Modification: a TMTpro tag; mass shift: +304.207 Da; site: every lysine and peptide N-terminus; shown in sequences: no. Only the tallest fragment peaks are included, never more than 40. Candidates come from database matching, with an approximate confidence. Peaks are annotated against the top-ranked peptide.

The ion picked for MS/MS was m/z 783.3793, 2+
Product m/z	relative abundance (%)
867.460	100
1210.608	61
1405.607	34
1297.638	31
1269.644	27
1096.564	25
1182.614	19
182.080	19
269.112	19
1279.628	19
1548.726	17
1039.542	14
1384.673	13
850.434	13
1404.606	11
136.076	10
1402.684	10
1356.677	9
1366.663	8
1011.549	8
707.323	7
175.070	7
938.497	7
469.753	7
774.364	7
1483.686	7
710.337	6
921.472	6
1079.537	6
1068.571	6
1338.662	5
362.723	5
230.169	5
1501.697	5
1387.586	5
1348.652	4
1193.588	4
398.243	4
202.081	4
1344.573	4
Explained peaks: 182.080 y1 +Y, 269.112 y2 +S, 867.460 b5, 938.497 b6 +A, 469.753 b6^2, 1039.542 b7 +T, 1096.564 b8 +G, 1210.608 b9 +N, 1297.638 b10 +S, 1384.673 b11 +S, 850.434 b5-17, 921.472 b6-17, 1079.537 b8-17, 1193.588 b9-17, 1279.628 b10-18, 1366.663 b11-18, 1011.549 a7, 1068.571 a8, 1182.614 a9, 1269.644 a10, 1356.677 a11, 774.364 precursor-18^2, 175.070 int SS, 202.081 int NS, 136.076 Imm-Y
Peptide: RGSFDATGNSSY
Probability: 0.99
Chemical formula: C60[13C]7H101N17[15N]2O24
Mass error: -0.1 ppm
Share of listed intensity explained: 78%
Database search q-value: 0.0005
Organism: Mus musculus
Termini: one end was not made by the enzyme

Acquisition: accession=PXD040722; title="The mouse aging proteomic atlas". Sample origin: Mus musculus. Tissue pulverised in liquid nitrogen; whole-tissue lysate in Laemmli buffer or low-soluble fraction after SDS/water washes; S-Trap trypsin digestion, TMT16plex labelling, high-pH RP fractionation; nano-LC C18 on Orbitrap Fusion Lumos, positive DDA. Experimental condition: strain: C57BL/6J; genotype: wild type; mixed in run: ages 6, 15, 24 and 30 months. The digesting enzyme was trypsin. What were the spectra measured on? Orbitrap Fusion Lumos.